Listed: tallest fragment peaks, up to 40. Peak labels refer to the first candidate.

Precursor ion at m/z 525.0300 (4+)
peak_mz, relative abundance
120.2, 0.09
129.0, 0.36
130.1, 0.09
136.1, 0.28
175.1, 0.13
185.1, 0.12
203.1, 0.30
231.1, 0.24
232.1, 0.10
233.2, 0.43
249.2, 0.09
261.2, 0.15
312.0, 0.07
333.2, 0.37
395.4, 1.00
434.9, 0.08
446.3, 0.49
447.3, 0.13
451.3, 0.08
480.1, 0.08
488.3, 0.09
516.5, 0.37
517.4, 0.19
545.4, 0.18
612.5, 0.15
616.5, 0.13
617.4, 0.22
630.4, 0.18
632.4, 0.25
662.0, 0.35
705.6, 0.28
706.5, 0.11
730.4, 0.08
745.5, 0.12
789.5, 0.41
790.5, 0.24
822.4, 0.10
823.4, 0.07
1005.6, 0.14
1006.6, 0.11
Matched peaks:
120.2 imm F
136.1 imm Y
175.1 y1
203.1 a2
231.1 b2
232.1 y2
333.2 y3
446.3 y4
447.3 y4 isotope
488.3 y14^3
545.4 y5
632.4 y6
745.5 y7
822.4 a7
1005.6 y9
1006.6 y9 isotope
Possible identities:
1. TEEFKQSGGKPYLSVITGR [0.99]
Chemical formula: C93H149N25O30
Intensity explained: 37%
Measured neutral mass: 2096.091 Da

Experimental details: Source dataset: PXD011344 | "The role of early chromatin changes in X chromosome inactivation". Sample origin: Mus musculus. Sample conditions: strain: TX1072 female embryonic stem cell line or derived clone; material: embryonic stem cell nuclear extract; extract: anti-FLAG immunoprecipitation, on-bead digest. Digestion was done with trypsin. Acquired on Orbitrap Fusion with HCD. The fragment scans are low resolution (about ±0.5 m/z).